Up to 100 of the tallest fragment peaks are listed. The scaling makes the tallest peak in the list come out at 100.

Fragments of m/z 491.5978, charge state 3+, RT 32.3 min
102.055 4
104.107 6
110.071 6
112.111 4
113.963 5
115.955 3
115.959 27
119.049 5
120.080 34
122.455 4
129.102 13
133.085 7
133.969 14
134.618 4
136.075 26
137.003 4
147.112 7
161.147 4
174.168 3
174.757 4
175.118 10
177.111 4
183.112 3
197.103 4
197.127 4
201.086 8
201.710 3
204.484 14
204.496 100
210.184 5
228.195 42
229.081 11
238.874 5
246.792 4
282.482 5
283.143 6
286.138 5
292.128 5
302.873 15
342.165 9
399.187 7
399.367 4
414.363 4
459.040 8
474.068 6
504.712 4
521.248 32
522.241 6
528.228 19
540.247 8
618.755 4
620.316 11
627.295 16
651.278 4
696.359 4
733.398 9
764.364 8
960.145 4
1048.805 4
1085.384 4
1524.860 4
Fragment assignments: 521.248 [y5], 528.228 [b5], 627.295 [b6], 620.316 [y6], 229.081 [b2], 175.118 [y1], 733.398 [y7], 342.165 [b3], 201.086 [a2], 399.187 [b4], 286.138 [int(DIG)], 102.055 [imm E]
Sequences that fit:
1. [Delta:H(2)C(2)]-SDIGEVILVGGMTR	probable, 90%
Modified residues: an acetaldehyde adduct on the N-terminus
Mass error: +0.7 ppm
Source protein: Stress-70 protein, mitochondrial (Hspa9, P38647)
Residues: 378-391
Protein's organism: Mus musculus
Order taken from the database: S1-D2, G10-T13

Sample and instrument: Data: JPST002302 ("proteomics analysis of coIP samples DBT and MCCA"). Derived from Mus musculus. Experimental condition: treatment: anti-DBT antibody pull-down. The peptides result from digestion with trypsin. Peptides were fragmented with HCD and the spectra were recorded on Q Exactive.